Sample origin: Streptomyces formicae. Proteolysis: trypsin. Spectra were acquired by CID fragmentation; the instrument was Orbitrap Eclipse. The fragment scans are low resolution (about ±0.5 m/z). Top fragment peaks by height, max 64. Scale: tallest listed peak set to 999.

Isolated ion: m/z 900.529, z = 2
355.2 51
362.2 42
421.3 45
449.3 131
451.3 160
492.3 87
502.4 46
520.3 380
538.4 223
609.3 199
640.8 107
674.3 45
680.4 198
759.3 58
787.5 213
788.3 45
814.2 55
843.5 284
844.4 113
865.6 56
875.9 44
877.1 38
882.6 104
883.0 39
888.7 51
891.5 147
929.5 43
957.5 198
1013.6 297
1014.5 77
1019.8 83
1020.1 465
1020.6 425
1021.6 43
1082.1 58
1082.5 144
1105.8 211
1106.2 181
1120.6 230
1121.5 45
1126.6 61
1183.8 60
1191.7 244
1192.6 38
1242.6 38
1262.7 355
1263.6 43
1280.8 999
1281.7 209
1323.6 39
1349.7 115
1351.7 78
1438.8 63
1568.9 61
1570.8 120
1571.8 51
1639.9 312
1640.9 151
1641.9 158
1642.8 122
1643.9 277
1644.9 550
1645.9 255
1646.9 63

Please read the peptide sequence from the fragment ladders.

The 2+ precursor at m/z 900.529 corresponds to a neutral mass of 1799.043 Da.

Series: y; read from: C-terminus; start: water plus a proton (19.018):
y1 451.3: +432.3 = K(+304.21)
y2 538.4: +87.1 = S
y3 609.3: +70.9 = A
y4 680.4: +71.1 = A
y5 843.5: +163.1 = Y
y7 1013.6: +170.1 = a gap consistent with A + V, or G + L/I
y8 1126.6: +113.0 = L/I
y9 1183.8: +57.2 = G
y10 1280.8: +97.0 = P
y11 1351.7: +70.9 = A
y12 1438.8: +87.1 = S
MH+ - last y ion: 361.3 = G with the terminal +304.21

The b ions, taken from the N-terminus, build up from a proton (1.007):
b1 362.2: +361.2 = G with the terminal +304.21
b2 449.3: +87.1 = S
b3 520.3: +71.0 = A
b5 674.3: +154.0 = a gap consistent with G + P
b6 787.5: +113.2 = L/I
b8 957.5: +170.0 = a gap consistent with A + V, or G + L/I
b9 1120.6: +163.1 = Y
b10 1191.7: +71.1 = A
b11 1262.7: +71.0 = A
b12 1349.7: +87.0 = S
Going from the last b ion to the whole peptide (MH+ minus water): 432.3 = K(+304.21)

So far the sequence reads (tmtpro)-GSAPGL(170.0 Da)YAASK(tmtpro), with masses in place of the unread parts. Leu and Ile weigh the same, so both are written L.

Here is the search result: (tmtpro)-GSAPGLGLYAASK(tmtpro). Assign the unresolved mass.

Gap 170.0 -> GL (170.106)
Whole peptide: calculated 1799.044 Da, measured 1799.043.

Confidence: 0.99
Explained peaks: 451.3 y1+, 538.4 y2+, 609.3 y3+, 680.4 y4+, 843.5 y5+, 1013.6 y7+, 1126.6 y8+, 1183.8 y9+, 1280.8 y10+, 640.8 y10++, 1351.7 y11+, 1438.8 y12+, 362.2 b1+, 449.3 b2+, 520.3 b3+, 674.3 b5+, 787.5 b6+, 957.5 b8+, 1120.6 b9+, 1191.7 b10+, 1262.7 b11+, 1349.7 b12+, 502.4 b3-H2O+, 421.3 a2+, 492.3 a3+, 929.5 a8+, 891.5 prec-H2O++, 788.3 b6+ iso1, 1014.5 y7+ iso1, 1121.5 b9+ iso1, 1192.6 b10+ iso1, 1281.7 y10+ iso1